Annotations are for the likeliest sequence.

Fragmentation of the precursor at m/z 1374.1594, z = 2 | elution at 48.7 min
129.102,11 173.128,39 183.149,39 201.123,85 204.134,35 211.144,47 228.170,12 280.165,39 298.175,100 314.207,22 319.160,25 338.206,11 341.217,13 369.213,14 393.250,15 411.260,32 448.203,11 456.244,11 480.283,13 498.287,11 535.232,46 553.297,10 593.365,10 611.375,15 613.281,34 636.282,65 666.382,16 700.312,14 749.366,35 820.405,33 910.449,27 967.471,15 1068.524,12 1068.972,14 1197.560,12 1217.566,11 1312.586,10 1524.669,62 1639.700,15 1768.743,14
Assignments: 298.175 is int PLS, 201.123 is b2, 636.282 is y6, 1524.669 is y14, 211.144 is int LP, 535.232 is y5, 183.149 is int LP-CO, 173.128 is a2, 280.165 is int PLS-H2O, 749.366 is y7, 204.134 is y2, 613.281 is int PTGIED, 820.405 is y8, 411.260 is b4, 319.160 is y3, 314.207 is b3, 611.375 is b6, 967.471 is y9, 1639.700 is y15, 393.250 is b4-H2O, 1768.743 is y16, 369.213 is int PTGI, 1068.972 is y20++, 1197.560 is y11, 1068.524 is y10, 1217.566 is y23++, 448.203 is y4, 129.102 is y1-H2O, 593.365 is b6-H2O, 1312.586 is y12, 553.297 is int PLSPTG
Leading candidate: TVLPLSPTGIEDPDDETFALTSEDGK
Probability correct: 0.99
PTMs: none | Formula: C119H187N27O47 | Intensity explained: 88% | Order not shown by the fragments: T1-V2, L5-S6, P7-I10, P13-D14, G25-K26

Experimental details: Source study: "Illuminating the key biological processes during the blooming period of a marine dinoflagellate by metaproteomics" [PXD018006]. Taxon: Prorocentrum donghaiense. Experimental condition: material: cells (field phytoplankton); setting: coastal sea, dinoflagellate bloom area; extract: tryptic peptides, high-pH reversed-phase fraction. Digested with trypsin. Measured on Q Exactive HF (HCD).